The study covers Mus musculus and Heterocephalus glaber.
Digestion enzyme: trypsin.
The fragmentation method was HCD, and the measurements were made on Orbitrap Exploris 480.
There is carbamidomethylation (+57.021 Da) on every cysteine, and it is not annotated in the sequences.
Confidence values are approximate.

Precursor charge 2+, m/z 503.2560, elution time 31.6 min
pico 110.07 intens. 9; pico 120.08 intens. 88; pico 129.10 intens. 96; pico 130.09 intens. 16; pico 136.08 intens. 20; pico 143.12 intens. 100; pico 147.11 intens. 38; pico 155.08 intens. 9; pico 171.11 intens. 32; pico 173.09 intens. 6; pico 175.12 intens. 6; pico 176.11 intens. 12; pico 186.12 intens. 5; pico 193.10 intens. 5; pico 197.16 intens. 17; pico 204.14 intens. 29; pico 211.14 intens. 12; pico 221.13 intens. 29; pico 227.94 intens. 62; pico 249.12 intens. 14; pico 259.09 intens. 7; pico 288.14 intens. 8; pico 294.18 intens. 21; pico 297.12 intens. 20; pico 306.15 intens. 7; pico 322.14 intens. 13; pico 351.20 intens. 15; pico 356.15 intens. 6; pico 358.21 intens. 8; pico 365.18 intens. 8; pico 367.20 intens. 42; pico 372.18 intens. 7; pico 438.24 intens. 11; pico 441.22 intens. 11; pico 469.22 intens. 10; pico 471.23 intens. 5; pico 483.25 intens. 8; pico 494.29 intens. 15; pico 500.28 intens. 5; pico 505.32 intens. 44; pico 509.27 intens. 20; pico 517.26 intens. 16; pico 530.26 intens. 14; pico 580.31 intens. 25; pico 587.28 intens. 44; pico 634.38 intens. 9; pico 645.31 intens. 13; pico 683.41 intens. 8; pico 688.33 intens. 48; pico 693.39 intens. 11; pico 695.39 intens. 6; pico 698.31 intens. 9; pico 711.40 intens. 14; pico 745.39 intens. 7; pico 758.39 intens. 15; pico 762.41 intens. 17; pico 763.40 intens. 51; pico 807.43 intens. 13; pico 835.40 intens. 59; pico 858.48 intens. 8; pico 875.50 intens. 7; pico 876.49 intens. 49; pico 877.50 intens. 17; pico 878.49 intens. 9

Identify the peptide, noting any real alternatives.
AVFTGYYGK (99%)

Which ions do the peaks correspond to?
- 147.11: y1
- 204.14: y2
- 367.20: y3
- 530.26: y4
- 587.28: y5
- 688.33: y6
- 835.40: y7
- 171.11: b2
- 129.10: y1-H2O
- 130.09: y1-NH3
- 186.12: y2-H2O
- 143.12: a2
- 288.14: internal FTG-H2O
- 306.15: internal FTG
- 322.14: internal TGY
- 120.08: immonium F
- 136.08: immonium Y

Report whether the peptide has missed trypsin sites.
Count: 0.

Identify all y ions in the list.
y1, y2, y3, y4, y5, y6 and y7.